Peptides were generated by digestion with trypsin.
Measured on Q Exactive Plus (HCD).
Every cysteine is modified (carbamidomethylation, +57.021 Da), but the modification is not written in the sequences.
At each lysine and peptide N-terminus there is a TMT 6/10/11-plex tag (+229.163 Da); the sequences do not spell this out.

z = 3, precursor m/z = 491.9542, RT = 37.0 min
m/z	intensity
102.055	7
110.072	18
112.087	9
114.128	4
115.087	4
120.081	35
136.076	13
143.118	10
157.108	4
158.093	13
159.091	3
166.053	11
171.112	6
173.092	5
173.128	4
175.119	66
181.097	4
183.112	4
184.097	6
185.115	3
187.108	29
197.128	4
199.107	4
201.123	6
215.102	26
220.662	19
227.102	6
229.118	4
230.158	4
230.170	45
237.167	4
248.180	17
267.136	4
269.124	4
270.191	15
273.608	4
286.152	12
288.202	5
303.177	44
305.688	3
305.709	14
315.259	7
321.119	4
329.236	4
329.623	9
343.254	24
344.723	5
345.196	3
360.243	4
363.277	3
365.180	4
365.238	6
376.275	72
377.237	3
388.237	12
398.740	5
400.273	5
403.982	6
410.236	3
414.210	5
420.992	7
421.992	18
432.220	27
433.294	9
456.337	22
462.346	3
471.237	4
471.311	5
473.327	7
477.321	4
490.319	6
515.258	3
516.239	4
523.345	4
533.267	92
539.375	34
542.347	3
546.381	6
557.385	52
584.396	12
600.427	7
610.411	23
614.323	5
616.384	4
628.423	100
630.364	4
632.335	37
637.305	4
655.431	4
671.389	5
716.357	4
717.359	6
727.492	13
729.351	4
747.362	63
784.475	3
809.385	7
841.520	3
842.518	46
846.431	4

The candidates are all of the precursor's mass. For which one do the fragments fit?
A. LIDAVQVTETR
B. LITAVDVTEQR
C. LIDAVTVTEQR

LITAVDVTEQR, choice B. The number of matched b and y ions is 3 for A, 14 for B and 9 for C.

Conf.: very strong, 99%
Labelled peaks:
102.06 immonium E
112.09 immonium R-17
143.12 internal AV-28
157.11 y1-18
158.09 y1-17
171.11 internal AV
173.09 internal TA
173.13 internal VT-28
175.12 y1
183.11 internal VT-18
187.11 internal VD-28
201.12 internal VT
215.10 internal VD
230.17 intact tag
267.14 y4^2+
286.15 y2-17
303.18 y2
315.26 a1
343.25 b1
365.18 y6-18^2+
414.21 y3-18
432.22 y3
456.34 b2
515.26 y4-18
516.24 y4-17
533.27 y4
539.38 b3-18
557.39 b3
600.43 a4
610.41 b4-18
614.32 y5-18
628.42 b4
632.34 y5
727.49 b5
729.35 y6-18
747.36 y6
842.52 b6
846.43 y7